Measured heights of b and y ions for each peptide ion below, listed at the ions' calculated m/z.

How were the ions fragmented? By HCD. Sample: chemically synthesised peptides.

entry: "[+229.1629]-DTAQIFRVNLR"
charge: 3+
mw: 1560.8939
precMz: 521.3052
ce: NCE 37
mz: [175.119, 288.203, 329.211, 345.197, 402.246, 402.746, 446.245, 459.288, 501.314, 517.282, 523.317, 531.301, 558.835, 580.835, 609.359, 637.856, 645.341, 657.415, 694.398, 758.425, 804.484, 905.493, 917.568]
intensity: [6948, 947, 211, 1894, 1473, 632, 3789, 421, 3999, 9052, 526, 2106, 1053, 632, 8105, 6738, 9999, 211, 1999, 2632, 316, 421, 211]
ann: ["y(1)", "y(2)", "y(5)++", "b(1)", "y(3)", "y(6)++", "b(2)", "y(7)++", "y(4)", "b(3)", "y(8)++", "b(7)++", "y(9)++", "b(8)++", "y(10)++", "b(9)++", "b(4)", "y(5)", "b(10)++", "b(5)", "y(6)", "b(6)", "y(7)"]

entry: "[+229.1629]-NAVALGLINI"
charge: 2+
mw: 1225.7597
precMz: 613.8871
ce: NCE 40
mz: [132.102, 246.145, 344.213, 359.229, 415.250, 514.319, 529.334, 585.356, 698.440, 755.461, 868.545, 981.629]
intensity: [400, 1400, 700, 100, 1999, 4299, 100, 6000, 2400, 9999, 2400, 100]
ann: ["y(1)", "y(2)", "b(1)", "y(3)", "b(2)", "b(3)", "y(5)", "b(4)", "b(5)", "b(6)", "b(7)", "b(8)"]

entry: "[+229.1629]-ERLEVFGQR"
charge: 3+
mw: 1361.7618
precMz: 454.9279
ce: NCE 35
mz: [175.119, 254.137, 258.161, 303.178, 314.703, 359.213, 360.199, 379.224, 428.758, 502.292, 502.785, 507.267, 515.314, 530.803, 594.832, 606.336, 735.378, 757.441, 848.462, 856.509, 1060.599]
intensity: [6498, 600, 3899, 500, 500, 1000, 5200, 6401, 2600, 3401, 2900, 9999, 200, 4699, 3601, 5400, 2800, 800, 2099, 700, 700]
ann: ["y(1)", "y(4)++", "b(2)++", "y(2)", "b(3)++", "b(1)", "y(3)", "b(4)++", "b(5)++", "b(6)++", "y(8)++", "y(4)", "b(2)", "b(7)++", "b(8)++", "y(5)", "y(6)", "b(4)", "y(7)", "b(5)", "b(7)"]

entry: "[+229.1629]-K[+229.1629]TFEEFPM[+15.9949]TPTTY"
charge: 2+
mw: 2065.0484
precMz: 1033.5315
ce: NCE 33
mz: [182.081, 283.129, 384.177, 481.229, 582.277, 587.428, 620.853, 669.379, 688.476, 742.897, 793.420, 826.365, 835.544, 841.947, 892.471, 942.995, 964.587, 973.434, 1093.629, 1240.698, 1337.751, 1484.786, 1585.834]
intensity: [800, 3601, 800, 7299, 2099, 1999, 9999, 3899, 800, 5297, 4199, 1600, 700, 100, 700, 200, 1999, 200, 6601, 8197, 400, 700, 700]
ann: ["y(1)", "y(2)", "y(3)", "y(4)", "y(5)", "b(1)", "b(6)++", "b(7)++", "b(2)", "b(8)++", "b(9)++", "y(7)", "b(3)", "b(10)++", "b(11)++", "b(12)++", "b(4)", "y(8)", "b(5)", "b(6)", "b(7)", "b(8)", "b(9)"]

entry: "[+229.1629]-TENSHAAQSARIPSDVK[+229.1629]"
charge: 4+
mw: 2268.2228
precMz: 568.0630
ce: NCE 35
mz: [331.218, 376.276, 387.732, 399.701, 435.219, 460.260, 461.571, 470.738, 475.344, 522.324, 534.767, 536.972, 557.843, 574.303, 598.969, 601.359, 661.335, 665.388, 677.403, 691.852, 700.907, 736.425, 774.456, 798.394, 804.955, 887.540, 897.950]
intensity: [200, 1999, 600, 5698, 2900, 800, 600, 1400, 2800, 300, 600, 600, 600, 2099, 600, 2700, 7099, 4299, 700, 400, 9999, 8998, 2300, 400, 500, 500, 600]
ann: ["b(1)", "y(1)", "y(5)++", "b(5)++", "b(6)++", "b(2)", "b(11)+++", "b(7)++", "y(2)", "y(7)++", "b(8)++", "y(13)+++", "y(8)++", "b(3)", "b(15)+++", "y(9)++", "b(4)", "y(10)++", "y(4)", "b(11)++", "y(11)++", "y(12)++", "y(5)", "b(5)", "y(13)++", "y(6)", "b(15)++"]

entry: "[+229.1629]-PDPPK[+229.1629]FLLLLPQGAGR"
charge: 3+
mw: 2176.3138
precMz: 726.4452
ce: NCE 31
mz: [175.119, 442.250, 497.310, 570.845, 585.310, 627.387, 683.929, 698.394, 740.471, 771.490, 797.013, 811.478, 820.016, 868.543, 924.562, 1002.108, 1037.647, 1184.715]
intensity: [100, 5898, 200, 300, 800, 500, 600, 500, 900, 100, 1100, 400, 300, 9999, 300, 100, 200, 200]
ann: ["y(1)", "b(2)", "b(5)++", "b(6)++", "y(6)", "b(7)++", "b(8)++", "y(7)", "b(9)++", "y(12)++", "b(10)++", "y(8)", "y(13)++", "y(14)++", "y(9)", "b(15)++", "y(10)", "y(11)"]

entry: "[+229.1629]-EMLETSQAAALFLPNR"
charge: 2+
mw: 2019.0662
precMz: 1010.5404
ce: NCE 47
mz: [175.119, 289.162, 359.213, 386.215, 490.253, 499.299, 603.337, 646.367, 732.380, 830.488, 833.428, 920.460, 972.562, 1048.518, 1119.555, 1190.592, 1261.630]
intensity: [3501, 300, 9999, 2300, 5297, 700, 2800, 400, 3601, 200, 1500, 800, 200, 800, 500, 400, 200]
ann: ["y(1)", "y(2)", "b(1)", "y(3)", "b(2)", "y(4)", "b(3)", "y(5)", "b(4)", "y(7)", "b(5)", "b(6)", "y(9)", "b(7)", "b(8)", "b(9)", "b(10)"]

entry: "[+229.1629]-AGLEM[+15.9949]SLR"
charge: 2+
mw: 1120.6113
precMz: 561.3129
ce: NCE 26
mz: [175.119, 288.203, 301.207, 375.235, 471.313, 522.270, 600.355, 651.313, 747.391, 821.419, 834.423, 947.507]
intensity: [9999, 1600, 3501, 800, 1600, 5400, 9101, 500, 1899, 2300, 3100, 3899]
ann: ["y(1)", "y(2)", "b(1)", "y(3)", "b(3)", "y(4)", "b(4)", "y(5)", "b(5)", "y(7)", "b(6)", "b(7)"]

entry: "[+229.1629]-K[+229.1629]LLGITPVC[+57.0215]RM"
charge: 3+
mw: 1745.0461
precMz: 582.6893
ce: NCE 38
mz: [150.058, 294.218, 306.159, 331.659, 350.760, 407.302, 435.812, 466.190, 492.355, 542.878, 565.258, 587.428, 591.405, 640.939, 662.311, 700.512, 720.954, 763.359, 813.596, 870.618, 876.443, 933.464, 983.702, 1046.549, 1084.749, 1159.633]
intensity: [600, 4099, 500, 1000, 6298, 5698, 7299, 700, 4699, 9999, 600, 1100, 400, 3100, 4799, 500, 800, 2199, 300, 700, 800, 3899, 600, 1600, 500, 1200]
ann: ["y(1)", "b(1)++", "y(2)", "y(5)++", "b(2)++", "b(3)++", "b(4)++", "y(3)", "b(5)++", "b(6)++", "y(4)", "b(1)", "b(7)++", "b(8)++", "y(5)", "b(2)", "b(9)++", "y(6)", "b(3)", "b(4)", "y(7)", "y(8)", "b(5)", "y(9)", "b(6)", "y(10)"]

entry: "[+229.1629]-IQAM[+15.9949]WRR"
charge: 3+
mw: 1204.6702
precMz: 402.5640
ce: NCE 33
mz: [166.114, 175.119, 259.153, 331.220, 332.671, 343.254, 432.219, 471.313, 516.287, 517.299, 542.350, 664.335, 689.385]
intensity: [400, 9999, 3899, 1500, 200, 7001, 700, 7201, 900, 1100, 5200, 200, 300]
ann: ["y(2)++", "y(1)", "y(3)++", "y(2)", "y(4)++", "b(1)", "y(6)++", "b(2)", "b(6)++", "y(3)", "b(3)", "y(4)", "b(4)"]

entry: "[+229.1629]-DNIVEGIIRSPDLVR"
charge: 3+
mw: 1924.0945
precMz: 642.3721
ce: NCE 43
mz: [175.119, 274.187, 345.197, 387.271, 421.746, 459.240, 502.298, 563.341, 572.324, 599.351, 620.367, 663.883, 671.393, 677.396, 686.383, 733.938, 769.922, 790.960, 800.435, 826.464, 857.457, 970.541, 1083.625]
intensity: [9999, 600, 2300, 6899, 200, 4899, 400, 1800, 5898, 1400, 700, 300, 2300, 200, 2199, 800, 5800, 800, 1700, 1500, 3000, 700, 300]
ann: ["y(1)", "y(2)", "b(1)", "y(3)", "y(7)++", "b(2)", "y(4)", "y(10)++", "b(3)", "y(5)", "b(9)++", "b(10)++", "b(4)", "y(12)++", "y(6)", "y(13)++", "b(12)++", "y(14)++", "b(5)", "b(13)++", "b(6)", "b(7)", "b(8)"]

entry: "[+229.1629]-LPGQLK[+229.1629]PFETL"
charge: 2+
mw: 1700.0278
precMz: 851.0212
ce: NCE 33
mz: [233.150, 343.254, 440.307, 497.328, 548.368, 596.895, 606.313, 625.387, 670.429, 679.898, 734.950, 738.471, 785.474, 963.571, 1076.655, 1095.729, 1204.714, 1261.735, 1358.788]
intensity: [100, 9999, 200, 200, 3100, 200, 1000, 500, 800, 2900, 3100, 500, 3798, 800, 300, 600, 200, 200, 5000]
ann: ["y(2)", "b(1)", "b(2)", "b(3)", "b(6)++", "b(7)++", "y(5)", "b(4)", "b(8)++", "y(10)++", "b(9)++", "b(5)", "b(10)++", "y(6)", "y(7)", "b(6)", "y(8)", "y(9)", "y(10)"]

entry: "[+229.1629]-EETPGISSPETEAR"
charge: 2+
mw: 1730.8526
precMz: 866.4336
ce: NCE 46
mz: [175.119, 246.156, 359.213, 375.199, 476.246, 488.255, 589.303, 605.289, 702.342, 743.377, 789.374, 856.461, 876.406, 943.493, 989.490, 1030.525, 1046.511, 1143.564, 1244.612, 1373.654]
intensity: [7997, 8300, 9398, 1000, 2900, 9999, 5698, 200, 1999, 5600, 700, 1100, 900, 600, 200, 400, 500, 1500, 300, 200]
ann: ["y(1)", "y(2)", "b(1)", "y(3)", "y(4)", "b(2)", "b(3)", "y(5)", "y(6)", "b(5)", "y(7)", "b(6)", "y(8)", "b(7)", "y(9)", "b(8)", "y(10)", "y(11)", "y(12)", "y(13)"]

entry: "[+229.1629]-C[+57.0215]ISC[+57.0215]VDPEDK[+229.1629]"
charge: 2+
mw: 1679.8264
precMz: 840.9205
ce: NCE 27
mz: [376.276, 390.201, 491.303, 503.285, 590.317, 717.398, 750.348, 849.416, 931.493, 964.443, 1091.524, 1178.556, 1190.538, 1291.640, 1305.565]
intensity: [3899, 1000, 700, 1100, 400, 9999, 400, 800, 300, 7201, 200, 400, 200, 200, 800]
ann: ["y(1)", "b(1)", "y(2)", "b(2)", "b(3)", "y(4)", "b(4)", "b(5)", "y(6)", "b(6)", "y(7)", "y(8)", "b(8)", "y(9)", "b(9)"]